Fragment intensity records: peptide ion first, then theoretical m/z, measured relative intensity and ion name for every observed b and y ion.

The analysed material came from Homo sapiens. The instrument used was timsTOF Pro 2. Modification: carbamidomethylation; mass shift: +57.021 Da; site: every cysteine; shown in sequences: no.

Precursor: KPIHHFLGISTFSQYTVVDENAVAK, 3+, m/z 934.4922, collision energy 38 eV
moz = 317.2183 abundance = 59 id = y3+
moz = 339.2391 abundance = 40 id = b3+
moz = 476.2980 abundance = 47 id = b4+
moz = 502.2984 abundance = 66 id = y5+
moz = 522.3111 abundance = 56 id = b9++
moz = 523.2798 abundance = 60 id = y10++
moz = 604.8115 abundance = 55 id = y11++
moz = 613.3569 abundance = 25 id = b5+
moz = 616.3510 abundance = 80 id = b11++
moz = 631.3409 abundance = 46 id = y6+
moz = 689.8851 abundance = 72 id = b12++
moz = 712.3568 abundance = 55 id = y13++
moz = 733.4012 abundance = 47 id = b13++
moz = 746.3679 abundance = 92 id = y7+
moz = 760.4253 abundance = 32 id = b6+
moz = 797.4305 abundance = 82 id = b14++
moz = 836.4149 abundance = 70 id = y15++
moz = 845.4363 abundance = 50 id = y8+
moz = 873.5094 abundance = 50 id = b7+
moz = 878.9621 abundance = 51 id = b15++
moz = 929.4860 abundance = 70 id = b16++
moz = 930.5308 abundance = 19 id = b8+
moz = 936.4729 abundance = 100 id = y17++
moz = 944.5048 abundance = 58 id = y9+
moz = 964.9836 abundance = 49 id = y18++
moz = 979.0201 abundance = 64 id = b17++
moz = 1028.5543 abundance = 55 id = b18++
moz = 1043.6149 abundance = 28 id = b9+
moz = 1045.5524 abundance = 47 id = y10+
moz = 1207.6106 abundance = 23 id = b21++
moz = 1208.6157 abundance = 27 id = y11+
moz = 1232.1188 abundance = 41 id = y22++
moz = 1292.6633 abundance = 27 id = b23++

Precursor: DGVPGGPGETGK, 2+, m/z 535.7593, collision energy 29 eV
moz = 305.1819 abundance = 5 id = y3+
moz = 588.2988 abundance = 48 id = y6+
moz = 645.3203 abundance = 33 id = y7+
moz = 702.3417 abundance = 23 id = y8+
moz = 799.3945 abundance = 100 id = y9+
moz = 867.3843 abundance = 49 id = b10+
moz = 924.4058 abundance = 30 id = b11+

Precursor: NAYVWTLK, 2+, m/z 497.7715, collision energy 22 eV
moz = 260.1969 abundance = 63 id = y2+
moz = 349.1506 abundance = 51 id = b3+
moz = 361.2445 abundance = 67 id = y3+
moz = 547.3239 abundance = 63 id = y4+
moz = 646.3923 abundance = 32 id = y5+
moz = 809.4556 abundance = 100 id = y6+
moz = 880.4927 abundance = 86 id = y7+